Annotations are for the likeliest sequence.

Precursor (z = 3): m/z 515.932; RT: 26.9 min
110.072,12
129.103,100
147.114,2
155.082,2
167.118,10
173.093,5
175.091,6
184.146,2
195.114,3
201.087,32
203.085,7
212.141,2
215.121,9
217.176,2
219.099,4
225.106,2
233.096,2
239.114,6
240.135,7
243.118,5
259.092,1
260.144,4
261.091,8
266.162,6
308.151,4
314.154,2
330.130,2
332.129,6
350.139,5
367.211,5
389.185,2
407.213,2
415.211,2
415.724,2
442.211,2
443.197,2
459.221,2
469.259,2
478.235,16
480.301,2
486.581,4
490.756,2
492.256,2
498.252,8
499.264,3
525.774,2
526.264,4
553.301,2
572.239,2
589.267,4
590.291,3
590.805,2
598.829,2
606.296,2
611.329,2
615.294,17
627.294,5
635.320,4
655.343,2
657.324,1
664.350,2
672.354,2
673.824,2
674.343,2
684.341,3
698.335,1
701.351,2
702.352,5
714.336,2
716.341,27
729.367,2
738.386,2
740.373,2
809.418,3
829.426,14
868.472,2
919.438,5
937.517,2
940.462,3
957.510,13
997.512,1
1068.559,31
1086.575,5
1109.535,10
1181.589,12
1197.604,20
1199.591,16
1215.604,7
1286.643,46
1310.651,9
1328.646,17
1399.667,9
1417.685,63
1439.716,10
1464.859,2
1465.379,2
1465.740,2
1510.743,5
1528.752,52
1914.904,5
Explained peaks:
  110.07 Imm-H
  175.09 int(MA-CO)
  201.09 y2-H2O
  203.09 int(MA)
  219.10 y2
  233.10 int(ME-CO)
  239.11 int(TH)
  243.12 b2-NH3
  259.09 int(EE)
  260.14 b2
  261.09 int(ME)
  266.16 int(HK)
  308.15 y5^2
  314.15 b3-NH3
  330.13 int(AEE)
  332.13 y3-H2O
  350.14 y3
  367.21 int(THK)
  389.19 int(KME)
  407.21 b7-NH3^2
  415.72 b7^2
  442.21 b4-H2O
  443.20 b4-NH3
  478.24 y4
  498.25 int(THKM)
  525.77 b9-H2O^2
  526.26 b9-NH3^2
  572.24 b5-NH3
  589.27 b5
  598.83 b10^2
  615.29 y5
  635.32 y11-NH3^2
  655.34 b11-H2O^2
  664.35 b11^2
  698.34 y6-H2O
  716.34 y6
  829.43 y7
  1068.56 b9
  1086.58 y9
  1197.60 y10-H2O
  1215.60 y10
  1286.64 y11
  1399.67 y12-H2O
  1417.69 y12
  1439.72 b12-NH3
Sequences that fit:
1) KMAEEKLTHKMEA (0.99)
Molecular formula: C65H112N18O21S2
Share of listed intensity explained: 54%
Bonds covered: 11 of 12
Protein match: Stathmin (STMN1, P16949)
Position in protein: 95-107
Protein's organism: Homo sapiens

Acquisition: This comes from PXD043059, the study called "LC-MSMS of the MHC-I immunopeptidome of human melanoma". organism=Homo sapiens. Experimental condition: extract: MHC class I immunoprecipitated peptides. The peptides were not produced by a protease digestion step. The mass spectrometer was orbitrap.